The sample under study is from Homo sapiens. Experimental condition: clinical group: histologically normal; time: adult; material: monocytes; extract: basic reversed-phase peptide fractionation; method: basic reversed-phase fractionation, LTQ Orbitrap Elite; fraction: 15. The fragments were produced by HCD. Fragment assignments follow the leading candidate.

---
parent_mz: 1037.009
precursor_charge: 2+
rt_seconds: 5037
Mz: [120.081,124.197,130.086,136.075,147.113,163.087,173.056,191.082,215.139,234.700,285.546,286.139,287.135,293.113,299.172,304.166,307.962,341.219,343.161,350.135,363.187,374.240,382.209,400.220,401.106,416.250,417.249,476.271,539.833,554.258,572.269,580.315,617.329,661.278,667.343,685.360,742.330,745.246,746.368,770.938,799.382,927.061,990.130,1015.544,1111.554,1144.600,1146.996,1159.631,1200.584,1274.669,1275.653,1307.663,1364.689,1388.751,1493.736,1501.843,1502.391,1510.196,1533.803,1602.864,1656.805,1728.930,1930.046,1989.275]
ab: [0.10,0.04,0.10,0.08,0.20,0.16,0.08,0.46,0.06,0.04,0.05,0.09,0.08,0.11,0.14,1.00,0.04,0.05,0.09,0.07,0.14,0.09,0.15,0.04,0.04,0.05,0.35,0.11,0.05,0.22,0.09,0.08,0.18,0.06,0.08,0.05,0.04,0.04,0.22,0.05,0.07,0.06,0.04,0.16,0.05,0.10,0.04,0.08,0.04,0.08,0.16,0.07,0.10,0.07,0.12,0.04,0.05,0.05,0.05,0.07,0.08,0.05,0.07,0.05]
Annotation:
147.11  y1 +K
374.24  y3 +NI
617.33  y6 +GGE
746.37  y7 +E
1015.54  y10 +GLV
1144.60  y11 +E
1307.66  y12 +Y
1364.69  y13 +G
1493.74  y14 +E
1656.81  y15 +Y
191.08  b1 +[Carbamyl]-F
304.17  b2 +L
417.25  b3 +I
580.32  b4 +Y
130.09  y1-NH3
163.09  a1
286.14  int. VEG
293.11  int. YE
343.16  int. VEGG
350.14  int. YEG
120.08  immonium F
136.08  immonium Y
Candidate peptides: {"[Carbamyl]-FLIYEGYEGLVEGGENIK": "99%"}
Molecular formula: C95H141N21O31; Intensity explained: 58%; Protein: ATP-dependent 6-phosphofructokinase, liver type (PFKL, P17858); Species: Homo sapiens; Residues the ladder does not order: G9-V11, G13-E15, N16-I17